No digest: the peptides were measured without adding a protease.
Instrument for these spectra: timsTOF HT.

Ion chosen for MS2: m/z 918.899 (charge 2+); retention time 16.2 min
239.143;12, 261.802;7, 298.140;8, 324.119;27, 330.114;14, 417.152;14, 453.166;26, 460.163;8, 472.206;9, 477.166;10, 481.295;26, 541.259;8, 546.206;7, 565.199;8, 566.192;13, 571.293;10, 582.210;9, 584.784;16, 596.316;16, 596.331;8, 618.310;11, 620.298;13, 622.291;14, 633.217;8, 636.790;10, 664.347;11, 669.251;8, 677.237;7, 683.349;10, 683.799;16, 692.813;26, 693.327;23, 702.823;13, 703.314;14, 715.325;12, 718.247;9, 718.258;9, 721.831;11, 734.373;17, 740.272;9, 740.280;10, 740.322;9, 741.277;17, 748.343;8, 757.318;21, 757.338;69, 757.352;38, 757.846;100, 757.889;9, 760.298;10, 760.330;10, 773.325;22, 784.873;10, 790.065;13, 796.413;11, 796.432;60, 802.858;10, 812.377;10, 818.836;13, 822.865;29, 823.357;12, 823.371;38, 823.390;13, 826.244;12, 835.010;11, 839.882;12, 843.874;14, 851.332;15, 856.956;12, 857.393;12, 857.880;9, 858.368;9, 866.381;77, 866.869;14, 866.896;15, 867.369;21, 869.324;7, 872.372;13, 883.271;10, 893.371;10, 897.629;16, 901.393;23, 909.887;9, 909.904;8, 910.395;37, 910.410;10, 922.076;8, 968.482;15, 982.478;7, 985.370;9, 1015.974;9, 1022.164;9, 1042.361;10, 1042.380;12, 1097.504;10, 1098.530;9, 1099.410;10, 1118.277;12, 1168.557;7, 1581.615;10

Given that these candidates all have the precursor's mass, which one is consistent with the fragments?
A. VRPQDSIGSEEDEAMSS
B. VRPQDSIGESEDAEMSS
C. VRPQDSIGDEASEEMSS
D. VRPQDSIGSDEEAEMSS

C, which is VRPQDSIGDEASEEMSS. Number of matched b and y ions: 10 for A, 12 for B, 18 for C and 11 for D.

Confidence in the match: 99%
Assignments: 324.119 y3 | 453.166 y4 | 477.166 internal SEEM | 481.295 b4 | 541.259 internal PQDSI | 582.210 y5 | 584.784 b11^2+ | 596.316 b5 | 669.251 y6 | 683.349 b6 | 692.813 b13^2+ | 740.280 y7 | 748.343 b14-H2O^2+ | 757.338 b14^2+ | 757.846 b14^2+ iso1 | 796.432 b7 | 822.865 b15^2+ | 823.371 b15^2+ iso1 | 857.880 b16-NH3^2+ | 866.381 b16^2+ | 869.324 y8 | 909.887 prec-H2O^2+ | 910.395 prec-NH3^2+ | 968.482 b9 | 1168.557 b11 | 1581.615 y15